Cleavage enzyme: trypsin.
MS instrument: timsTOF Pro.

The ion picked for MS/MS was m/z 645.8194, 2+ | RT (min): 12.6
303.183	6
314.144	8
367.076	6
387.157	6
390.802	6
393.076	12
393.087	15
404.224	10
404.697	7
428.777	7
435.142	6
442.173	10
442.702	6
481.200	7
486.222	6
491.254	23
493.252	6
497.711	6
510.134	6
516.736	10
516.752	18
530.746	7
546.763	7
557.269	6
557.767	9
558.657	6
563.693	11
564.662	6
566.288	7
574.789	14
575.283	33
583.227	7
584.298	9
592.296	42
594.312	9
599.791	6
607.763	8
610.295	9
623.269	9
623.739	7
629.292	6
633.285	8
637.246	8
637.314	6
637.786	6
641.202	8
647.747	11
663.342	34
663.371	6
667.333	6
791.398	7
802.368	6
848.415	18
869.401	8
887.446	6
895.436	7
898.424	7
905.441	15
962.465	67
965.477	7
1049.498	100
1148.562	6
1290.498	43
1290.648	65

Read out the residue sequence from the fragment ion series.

With m/z 645.8194 and charge 2+, the precursor has a neutral mass of 1289.624 Da.

y fragments, read from the C-terminus, starting with one water and one proton (19.018):
y2 303.183: +284.165 = possibly Q + R
y3 404.224: +101.041 = T
y4 491.254: +87.030 = S
y5 592.296: +101.042 = T
y6 663.342: +71.046 = A
y7 791.398: +128.056 = Q
y8 848.415: +57.017 = G
y9 905.441: +57.026 = G
y10 962.465: +57.024 = G
y11 1049.498: +87.033 = S
y12 1148.562: +99.064 = V
From the last y ion to the intact peptide (MH+): 142.07 = perhaps A + A

The steps fix [142.07 Da]VSGGGQATST[284.165 Da], where a mass stands for residues that they leave open.

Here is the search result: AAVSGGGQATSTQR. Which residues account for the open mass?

AA weighs 142.074, for the gap of 142.07.
QR weighs 284.160, for the gap of 284.165.
Whole peptide: calculated 1289.632 Da, measured 1289.624.

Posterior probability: 0.99
Ions assigned:
y2: 303.183
y3: 404.224
y4: 491.254
y5: 592.296
y6: 663.342
y7: 791.398
y8: 848.415
y9: 905.441
y10: 962.465
y11: 1049.498
y12: 1148.562
y12++: 574.789
y13++: 610.295
y5-NH3: 575.283
y9-H2O: 887.446
y11-NH3++: 516.736
b11-H2O: 869.401
parent-NH3++: 637.314
GGQA internal: 314.144